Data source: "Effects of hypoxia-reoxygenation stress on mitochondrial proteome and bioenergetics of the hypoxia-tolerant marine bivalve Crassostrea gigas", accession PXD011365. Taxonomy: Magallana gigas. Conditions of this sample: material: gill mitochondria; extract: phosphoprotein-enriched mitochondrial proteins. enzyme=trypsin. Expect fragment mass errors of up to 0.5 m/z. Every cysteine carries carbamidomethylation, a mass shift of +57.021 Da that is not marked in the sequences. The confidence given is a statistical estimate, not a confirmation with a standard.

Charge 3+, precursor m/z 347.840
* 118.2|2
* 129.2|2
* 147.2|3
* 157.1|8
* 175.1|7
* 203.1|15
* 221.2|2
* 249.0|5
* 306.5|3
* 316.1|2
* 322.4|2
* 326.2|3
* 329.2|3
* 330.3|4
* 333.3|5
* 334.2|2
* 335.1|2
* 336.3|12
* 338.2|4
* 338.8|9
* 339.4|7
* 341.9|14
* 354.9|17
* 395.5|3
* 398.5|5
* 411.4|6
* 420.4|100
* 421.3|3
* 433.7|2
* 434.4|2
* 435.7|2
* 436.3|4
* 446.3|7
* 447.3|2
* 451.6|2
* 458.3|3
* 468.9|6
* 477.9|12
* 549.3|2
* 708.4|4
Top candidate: SDMPDHLVK - secure
Mods: none; Formula: C44H72N12O15S; Calculated monoisotopic mass: 1040.4961 Da; Matched intensity: 54%; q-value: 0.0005; Precursor neutral mass: 1040.498 Da; Order not fixed by the main ion series: D5-V8
Fragment ions:
147.2 y1
306.5 y5++
708.4 y6
354.9 y6++
420.4 y7++
477.9 y8++
203.1 b2
175.1 a2